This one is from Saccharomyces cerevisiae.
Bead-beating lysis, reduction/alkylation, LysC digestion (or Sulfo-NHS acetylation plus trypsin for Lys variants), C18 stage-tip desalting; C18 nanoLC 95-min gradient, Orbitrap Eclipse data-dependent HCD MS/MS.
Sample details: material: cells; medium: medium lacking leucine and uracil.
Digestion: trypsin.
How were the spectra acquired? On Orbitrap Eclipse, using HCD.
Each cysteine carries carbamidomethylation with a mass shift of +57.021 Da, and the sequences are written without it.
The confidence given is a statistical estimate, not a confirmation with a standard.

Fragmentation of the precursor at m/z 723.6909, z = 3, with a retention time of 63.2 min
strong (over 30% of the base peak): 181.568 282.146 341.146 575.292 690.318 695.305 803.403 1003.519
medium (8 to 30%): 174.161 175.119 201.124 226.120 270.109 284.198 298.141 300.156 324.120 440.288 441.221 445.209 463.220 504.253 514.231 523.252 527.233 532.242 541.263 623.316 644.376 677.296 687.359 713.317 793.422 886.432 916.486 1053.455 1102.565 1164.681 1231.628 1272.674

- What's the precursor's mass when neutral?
  Evaluating 3 × (m/z − 1.00728) gives 2168.051 Da.

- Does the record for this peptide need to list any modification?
  The answer is yes: acetylation on K2.

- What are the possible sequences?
  EK[Acetyl]YSYPQDISLLDASNQR (confidence 0.85); else [Acetyl]-EKYSYPQDISLLDASNQR (confidence 0.15)
The peaks do not settle the modification site.

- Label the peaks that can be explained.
  175.119: y1
201.124: IS internal
226.120: PQ internal
282.146: b2-H2O
300.156: b2
341.146: PQD internal
445.209: b3-H2O
463.220: b3
504.253: y4
527.233: b8++
532.242: b4-H2O
541.263: PQDIS internal
575.292: y5
690.318: y6
695.305: b5-H2O
713.317: b5
803.403: y7
916.486: y8
1003.519: y9
1053.455: b8
1231.628: y11

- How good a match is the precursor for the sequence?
  The expected m/z is 723.6868, making the error +5.7 ppm.

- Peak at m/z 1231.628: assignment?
  The peak at m/z 1231.628 comes from y11, that is, the last 11 residues (DISLLDASNQR), charge 1+.